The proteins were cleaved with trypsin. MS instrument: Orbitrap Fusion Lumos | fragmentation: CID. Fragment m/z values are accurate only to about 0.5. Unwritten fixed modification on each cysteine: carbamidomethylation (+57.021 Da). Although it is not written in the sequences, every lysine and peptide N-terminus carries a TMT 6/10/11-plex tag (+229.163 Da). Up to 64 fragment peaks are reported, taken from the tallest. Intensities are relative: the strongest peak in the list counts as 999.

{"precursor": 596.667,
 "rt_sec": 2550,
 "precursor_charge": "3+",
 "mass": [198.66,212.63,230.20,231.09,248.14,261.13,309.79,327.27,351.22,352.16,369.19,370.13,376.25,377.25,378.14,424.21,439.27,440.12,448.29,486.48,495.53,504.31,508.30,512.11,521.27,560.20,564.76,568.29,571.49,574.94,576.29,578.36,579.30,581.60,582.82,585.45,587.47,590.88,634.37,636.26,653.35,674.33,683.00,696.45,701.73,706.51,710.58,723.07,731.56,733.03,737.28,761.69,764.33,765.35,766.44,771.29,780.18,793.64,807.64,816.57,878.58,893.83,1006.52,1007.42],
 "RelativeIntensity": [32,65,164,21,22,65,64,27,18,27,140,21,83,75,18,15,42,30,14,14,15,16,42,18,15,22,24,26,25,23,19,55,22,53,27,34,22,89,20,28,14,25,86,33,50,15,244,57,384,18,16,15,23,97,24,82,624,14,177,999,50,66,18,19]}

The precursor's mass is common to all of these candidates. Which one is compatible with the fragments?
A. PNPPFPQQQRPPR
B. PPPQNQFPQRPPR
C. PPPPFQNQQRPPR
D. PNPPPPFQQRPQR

Answer: C, PPPPFQNQQRPPR.

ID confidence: 99%
Peak identities: y3-17 = 352.16, y3 = 369.19, y3 13C = 370.13, y4-17 = 508.30, b8^2 = 568.29, parent-18^3 = 590.88, y10^2 = 634.37, y11^2 = 683.00, b10^2 = 710.58, y12^2 = 731.56, b5 = 765.35, b5 13C = 766.44, b12^2 = 807.64